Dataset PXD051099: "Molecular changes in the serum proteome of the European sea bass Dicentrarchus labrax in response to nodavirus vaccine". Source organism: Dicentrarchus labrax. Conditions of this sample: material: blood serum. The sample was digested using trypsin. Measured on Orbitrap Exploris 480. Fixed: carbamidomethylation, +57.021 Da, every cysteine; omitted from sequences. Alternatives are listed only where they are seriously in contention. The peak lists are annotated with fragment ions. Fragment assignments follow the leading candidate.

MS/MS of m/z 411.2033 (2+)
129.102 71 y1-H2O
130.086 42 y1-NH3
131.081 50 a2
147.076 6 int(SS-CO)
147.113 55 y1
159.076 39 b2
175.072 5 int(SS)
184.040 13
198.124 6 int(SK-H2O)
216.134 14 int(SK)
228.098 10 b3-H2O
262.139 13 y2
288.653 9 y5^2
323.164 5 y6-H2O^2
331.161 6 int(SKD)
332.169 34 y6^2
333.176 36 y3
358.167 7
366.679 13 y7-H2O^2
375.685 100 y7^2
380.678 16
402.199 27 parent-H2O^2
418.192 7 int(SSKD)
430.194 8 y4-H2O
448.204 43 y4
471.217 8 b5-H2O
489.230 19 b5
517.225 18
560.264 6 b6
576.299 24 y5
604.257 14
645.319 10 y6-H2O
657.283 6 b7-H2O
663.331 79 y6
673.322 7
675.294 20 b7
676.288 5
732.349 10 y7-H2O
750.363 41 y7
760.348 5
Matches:
  ASSKDADK (confidence 99%)
Calculated mass: 820.3927 Da
Mass error: -0.7 ppm
Share of listed intensity explained: 91%
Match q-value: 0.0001
Protein match: Vitellogenin domain-containing protein (apobb.1, A0A8C4GX89)
Precursor neutral mass: 820.392 Da